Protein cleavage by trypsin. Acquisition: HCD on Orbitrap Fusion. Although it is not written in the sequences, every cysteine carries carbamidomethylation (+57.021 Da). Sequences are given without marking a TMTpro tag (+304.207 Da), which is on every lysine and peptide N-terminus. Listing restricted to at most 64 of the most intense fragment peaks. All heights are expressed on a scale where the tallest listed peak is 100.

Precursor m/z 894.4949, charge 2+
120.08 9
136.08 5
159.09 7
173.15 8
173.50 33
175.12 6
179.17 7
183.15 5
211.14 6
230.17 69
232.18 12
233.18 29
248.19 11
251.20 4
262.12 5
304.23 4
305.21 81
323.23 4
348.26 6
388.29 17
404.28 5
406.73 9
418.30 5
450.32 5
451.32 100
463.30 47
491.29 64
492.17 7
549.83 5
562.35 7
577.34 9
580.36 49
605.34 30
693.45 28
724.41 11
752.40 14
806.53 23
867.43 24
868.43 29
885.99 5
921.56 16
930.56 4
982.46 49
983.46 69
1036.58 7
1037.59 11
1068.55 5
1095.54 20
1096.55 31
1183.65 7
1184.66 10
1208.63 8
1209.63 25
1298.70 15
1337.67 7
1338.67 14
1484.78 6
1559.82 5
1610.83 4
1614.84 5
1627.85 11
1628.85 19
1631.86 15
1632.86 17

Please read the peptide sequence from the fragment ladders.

The precursor ion (m/z 894.4949, charge 2+) has a neutral mass of 1786.975 Da.

Series: y; read from: C-terminus; start: water plus a proton (19.018):
y1 451.32: +432.30 = K(+304.21)
y2 580.36: +129.04 = E
y3 693.45: +113.09 = L/I
y4 806.53: +113.08 = L/I
y5 921.56: +115.03 = D
y6 1036.58: +115.02 = D
y7 1183.65: +147.07 = F
Step from the last y ion to MH+: 604.33 = a mass that would fit H + Y, or N + W, after taking off the terminal +304.21

b series from the N-terminal end, starting value H+ (1.007):
b1 491.29: +490.28 = W with the terminal +304.21
b2 605.34: +114.05 = N
b3 752.40: +147.06 = F
b4 867.43: +115.03 = D
b5 982.46: +115.03 = D
b6 1095.54: +113.08 = L/I
b7 1208.63: +113.09 = L/I
b8 1337.67: +129.04 = E
Beyond the last b ion, up to the whole peptide (MH+, less water): 432.30 = K(+304.21)

Result: WNFDDLLEK, 1786.975 Da (calculated). Note that the steps do not separate L from I.

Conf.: 99%
Fragment annotation: 120.08 Imm-F | 159.09 Imm-W | 262.12 internal NF | 305.21 tag ion | 451.32 y1 | 463.30 a1 | 491.29 b1 | 492.17 internal NFDD | 562.35 y2-18 | 577.34 a2 | 580.36 y2 | 605.34 b2 | 693.45 y3 | 724.41 a3 | 752.40 b3 | 806.53 y4 | 867.43 b4 | 921.56 y5 | 982.46 b5 | 1036.58 y6 | 1095.54 b6 | 1183.65 y7 | 1184.66 y7+i | 1208.63 b7 | 1337.67 b8